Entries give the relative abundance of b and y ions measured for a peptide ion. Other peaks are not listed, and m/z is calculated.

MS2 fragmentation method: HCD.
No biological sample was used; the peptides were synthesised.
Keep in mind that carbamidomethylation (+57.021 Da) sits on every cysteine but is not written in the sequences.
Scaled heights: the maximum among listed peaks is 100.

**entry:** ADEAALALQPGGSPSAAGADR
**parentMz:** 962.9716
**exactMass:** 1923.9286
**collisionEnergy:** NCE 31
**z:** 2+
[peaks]
#1 mz=175.119 int=4 "y(1)+"
#2 mz=187.071 int=2 "b(2)+"
#3 mz=290.146 int=1 "y(2)+"
#4 mz=316.114 int=6 "b(3)+"
#5 mz=361.183 int=1 "y(3)+"
#6 mz=387.151 int=9 "b(4)+"
#7 mz=418.204 int=3 "y(4)+"
#8 mz=458.188 int=13 "b(5)+"
#9 mz=489.242 int=2 "y(5)+"
#10 mz=521.749 int=1 "y(12)++"
#11 mz=560.279 int=1 "y(6)+"
#12 mz=571.272 int=16 "b(6)+"
#13 mz=642.309 int=22 "b(7)+"
#14 mz=642.321 int=22 "y(14)++"
#15 mz=647.311 int=1 "y(7)+"
#16 mz=734.381 int=1 "y(16)++"
#17 mz=744.363 int=8 "y(8)+"
#18 mz=755.393 int=7 "b(8)+"
#19 mz=831.396 int=2 "y(9)+"
#20 mz=883.452 int=2 "b(9)+"
#21 mz=888.417 int=3 "y(10)+"
#22 mz=945.438 int=5 "y(11)+"
#23 mz=980.505 int=1 "b(10)+"
#24 mz=1042.491 int=100 "y(12)+"
#25 mz=1170.550 int=17 "y(13)+"
#26 mz=1283.634 int=16 "y(14)+"
#27 mz=1354.671 int=13 "y(15)+"
#28 mz=1467.755 int=3 "y(16)+"
#29 mz=1538.792 int=1 "y(17)+"

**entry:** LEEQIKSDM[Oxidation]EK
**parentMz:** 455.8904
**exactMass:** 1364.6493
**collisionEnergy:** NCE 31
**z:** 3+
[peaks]
#1 mz=147.113 int=12 "y(1)+"
#2 mz=212.099 int=2 "y(3)++"
#3 mz=243.134 int=18 "b(2)+"
#4 mz=276.155 int=3 "y(2)+"
#5 mz=377.176 int=4 "y(6)++"
#6 mz=423.191 int=9 "y(3)+"
#7 mz=433.718 int=4 "y(7)++"
#8 mz=497.747 int=13 "y(8)++"
#9 mz=500.235 int=4 "b(4)+"
#10 mz=538.218 int=5 "y(4)+"
#11 mz=562.269 int=53 "y(9)++"
#12 mz=625.250 int=26 "y(5)+"
#13 mz=626.790 int=100 "y(10)++"
#14 mz=753.345 int=21 "y(6)+"
#15 mz=866.429 int=13 "y(7)+"
#16 mz=994.487 int=3 "y(8)+"

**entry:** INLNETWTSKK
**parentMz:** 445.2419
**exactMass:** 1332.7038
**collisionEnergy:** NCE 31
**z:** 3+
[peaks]
#1 mz=147.113 int=38 "y(1)+"
#2 mz=228.134 int=100 "b(2)+"
#3 mz=275.208 int=17 "y(2)+"
#4 mz=325.187 int=7 "y(5)++"
#5 mz=341.218 int=5 "b(3)+"
#6 mz=362.240 int=32 "y(3)+"
#7 mz=375.711 int=6 "y(6)++"
#8 mz=440.232 int=7 "y(7)++"
#9 mz=455.261 int=4 "b(4)+"
#10 mz=463.287 int=70 "y(4)+"
#11 mz=497.254 int=36 "y(8)++"
#12 mz=553.796 int=54 "y(9)++"
#13 mz=584.304 int=12 "b(5)+"
#14 mz=610.817 int=61 "y(10)++"
#15 mz=649.367 int=57 "y(5)+"
#16 mz=685.352 int=3 "b(6)+"
#17 mz=750.414 int=36 "y(6)+"
#18 mz=879.457 int=31 "y(7)+"
#19 mz=993.500 int=55 "y(8)+"

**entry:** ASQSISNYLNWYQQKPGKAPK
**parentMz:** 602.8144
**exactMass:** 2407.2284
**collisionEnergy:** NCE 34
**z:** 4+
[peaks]
#1 mz=147.113 int=18 "y(1)+"
#2 mz=159.076 int=19 "b(2)+"
#3 mz=244.166 int=81 "y(2)+"
#4 mz=287.135 int=7 "b(3)+"
#5 mz=315.203 int=25 "y(3)+"
#6 mz=374.167 int=14 "b(4)+"
#7 mz=382.221 int=3 "y(10)+++"
#8 mz=487.251 int=6 "b(5)+"
#9 mz=491.296 int=8 "y(9)++"
#10 mz=572.827 int=49 "y(10)++"
#11 mz=597.372 int=84 "y(6)+"
#12 mz=641.336 int=4 "y(16)+++"
#13 mz=665.867 int=44 "y(11)++"
#14 mz=688.326 int=12 "b(7)+"
#15 mz=722.364 int=3 "b(19)+++"
#16 mz=722.888 int=100 "y(12)++"
#17 mz=725.467 int=23 "y(7)+"
#18 mz=779.430 int=43 "y(13)++"
#19 mz=851.389 int=20 "b(8)+"
#20 mz=853.525 int=21 "y(8)+"
#21 mz=860.962 int=13 "y(14)++"
#22 mz=917.984 int=6 "y(15)++"
#23 mz=961.500 int=22 "y(16)++"
#24 mz=981.584 int=18 "y(9)+"
#25 mz=1144.647 int=20 "y(10)+"
#26 mz=1330.727 int=3 "y(11)+"

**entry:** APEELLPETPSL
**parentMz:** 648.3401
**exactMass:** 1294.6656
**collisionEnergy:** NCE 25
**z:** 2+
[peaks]
#1 mz=132.102 int=4 "y(1)+"
#2 mz=219.134 int=6 "y(2)+"
#3 mz=298.140 int=3 "b(3)+"
#4 mz=316.187 int=100 "y(3)+"
#5 mz=417.234 int=13 "y(4)+"
#6 mz=427.182 int=5 "b(4)+"
#7 mz=540.266 int=26 "b(5)+"
#8 mz=643.330 int=96 "y(6)+"
#9 mz=653.350 int=84 "b(6)+"
#10 mz=756.414 int=7 "y(7)+"
#11 mz=879.446 int=8 "b(8)+"
#12 mz=980.494 int=42 "b(9)+"
#13 mz=1164.578 int=4 "b(11)+"

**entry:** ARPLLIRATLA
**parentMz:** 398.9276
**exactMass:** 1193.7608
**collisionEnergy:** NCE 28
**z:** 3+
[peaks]
#1 mz=203.139 int=4 "y(2)+"
#2 mz=228.146 int=8 "b(2)+"
#3 mz=276.187 int=5 "b(5)++"
#4 mz=410.779 int=7 "b(7)++"
#5 mz=438.282 int=17 "b(4)+"
#6 mz=446.298 int=7 "b(8)++"
#7 mz=496.822 int=100 "b(9)++"
#8 mz=551.366 int=7 "b(5)+"
#9 mz=553.364 int=64 "b(10)++"
#10 mz=644.409 int=10 "y(6)+"

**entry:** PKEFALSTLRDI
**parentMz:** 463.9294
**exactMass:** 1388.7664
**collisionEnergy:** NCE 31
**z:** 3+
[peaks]
#1 mz=132.102 int=3 "y(1)+"
#2 mz=226.155 int=11 "b(2)+"
#3 mz=247.129 int=1 "y(2)+"
#4 mz=287.155 int=3 "b(5)++"
#5 mz=309.184 int=6 "y(5)++"
#6 mz=343.697 int=12 "b(6)++"
#7 mz=352.701 int=3 "y(6)++"
#8 mz=355.198 int=5 "b(3)+"
#9 mz=387.213 int=3 "b(7)++"
#10 mz=403.230 int=21 "y(3)+"
#11 mz=502.266 int=4 "b(4)+"
#12 mz=516.314 int=47 "y(4)+"
#13 mz=573.303 int=34 "b(5)+"
#14 mz=617.362 int=53 "y(5)+"
#15 mz=629.843 int=1 "b(11)++"
#16 mz=646.864 int=2 "y(11)++"
#17 mz=704.394 int=100 "y(6)+"
#18 mz=773.419 int=2 "b(7)+"
#19 mz=817.478 int=8 "y(7)+"
#20 mz=874.467 int=1 "b(8)+"

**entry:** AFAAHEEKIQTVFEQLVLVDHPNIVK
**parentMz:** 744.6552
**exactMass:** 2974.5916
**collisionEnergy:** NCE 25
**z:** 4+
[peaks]
#1 mz=147.113 int=17 "y(1)+"
#2 mz=219.113 int=12 "b(2)+"
#3 mz=246.181 int=6 "y(2)+"
#4 mz=290.150 int=16 "b(3)+"
#5 mz=354.214 int=17 "y(6)++"
#6 mz=361.187 int=5 "b(4)+"
#7 mz=461.261 int=8 "y(8)++"
#8 mz=498.246 int=6 "b(5)+"
#9 mz=499.259 int=8 "b(9)++"
#10 mz=517.803 int=18 "y(9)++"
#11 mz=563.288 int=10 "b(10)++"
#12 mz=567.338 int=10 "y(10)++"
#13 mz=570.361 int=17 "y(5)+"
#14 mz=577.290 int=6 "b(15)+++"
#15 mz=613.812 int=9 "b(11)++"
#16 mz=614.984 int=5 "b(16)+++"
#17 mz=627.289 int=6 "b(6)+"
#18 mz=663.346 int=30 "b(12)++"
#19 mz=707.420 int=13 "y(6)+"
#20 mz=736.880 int=12 "b(13)++"
#21 mz=752.430 int=9 "y(13)++"
#22 mz=783.777 int=12 "y(20)+++"
#23 mz=801.402 int=16 "b(14)++"
#24 mz=802.753 int=15 "b(21)+++"
#25 mz=822.447 int=22 "y(7)+"
#26 mz=825.964 int=31 "y(14)++"
#27 mz=826.792 int=9 "y(21)+++"
#28 mz=865.431 int=54 "b(15)++"
#29 mz=872.478 int=35 "y(22)+++"
#30 mz=875.499 int=9 "y(15)++"
#31 mz=896.157 int=14 "y(23)+++"
#32 mz=910.813 int=17 "b(24)+++"
#33 mz=919.836 int=21 "y(24)+++"
#34 mz=921.515 int=21 "y(8)+"
#35 mz=921.973 int=31 "b(16)++"
#36 mz=926.022 int=25 "y(16)++"
#37 mz=943.836 int=9 "b(25)+++"
#38 mz=971.507 int=28 "b(17)++"
#39 mz=990.052 int=11 "y(17)++"
#40 mz=1028.049 int=9 "b(18)++"
#41 mz=1034.599 int=30 "y(9)+"
#42 mz=1046.594 int=100 "y(18)++"
#43 mz=1077.583 int=7 "b(19)++"
#44 mz=1133.668 int=5 "y(10)+"
#45 mz=1135.097 int=16 "b(20)++"

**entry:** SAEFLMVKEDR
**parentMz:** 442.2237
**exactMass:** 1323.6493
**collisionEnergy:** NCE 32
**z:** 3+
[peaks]
#1 mz=159.076 int=57 "b(2)+"
#2 mz=175.119 int=43 "y(1)+"
#3 mz=274.145 int=5 "y(4)++"
#4 mz=288.119 int=7 "b(3)+"
#5 mz=290.146 int=34 "y(2)+"
#6 mz=323.680 int=11 "y(5)++"
#7 mz=389.200 int=39 "y(6)++"
#8 mz=419.188 int=30 "y(3)+"
#9 mz=435.187 int=1 "b(4)+"
#10 mz=445.742 int=43 "y(7)++"
#11 mz=519.276 int=36 "y(8)++"
#12 mz=547.283 int=85 "y(4)+"
#13 mz=548.271 int=17 "b(5)+"
#14 mz=583.797 int=25 "y(9)++"
#15 mz=619.316 int=8 "y(10)++"
#16 mz=646.352 int=96 "y(5)+"
#17 mz=777.392 int=100 "y(6)+"
#18 mz=890.476 int=41 "y(7)+"
#19 mz=1037.545 int=6 "y(8)+"

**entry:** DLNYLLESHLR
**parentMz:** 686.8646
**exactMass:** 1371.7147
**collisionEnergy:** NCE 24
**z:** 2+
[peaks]
#1 mz=175.119 int=11 "y(1)+"
#2 mz=229.118 int=24 "b(2)+"
#3 mz=288.203 int=11 "y(2)+"
#4 mz=343.161 int=63 "b(3)+"
#5 mz=377.714 int=1 "y(6)++"
#6 mz=425.262 int=12 "y(3)+"
#7 mz=434.256 int=4 "y(7)++"
#8 mz=506.225 int=50 "b(4)+"
#9 mz=512.294 int=37 "y(4)+"
#10 mz=515.788 int=15 "y(8)++"
#11 mz=572.809 int=78 "y(9)++"
#12 mz=619.309 int=29 "b(5)+"
#13 mz=629.351 int=16 "y(10)++"
#14 mz=641.337 int=63 "y(5)+"
#15 mz=732.393 int=9 "b(6)+"
#16 mz=754.421 int=100 "y(6)+"
#17 mz=861.435 int=4 "b(7)+"
#18 mz=867.505 int=67 "y(7)+"
#19 mz=948.467 int=1 "b(8)+"
#20 mz=1030.568 int=27 "y(8)+"
#21 mz=1085.526 int=2 "b(9)+"
#22 mz=1144.611 int=15 "y(9)+"
#23 mz=1198.610 int=4 "b(10)+"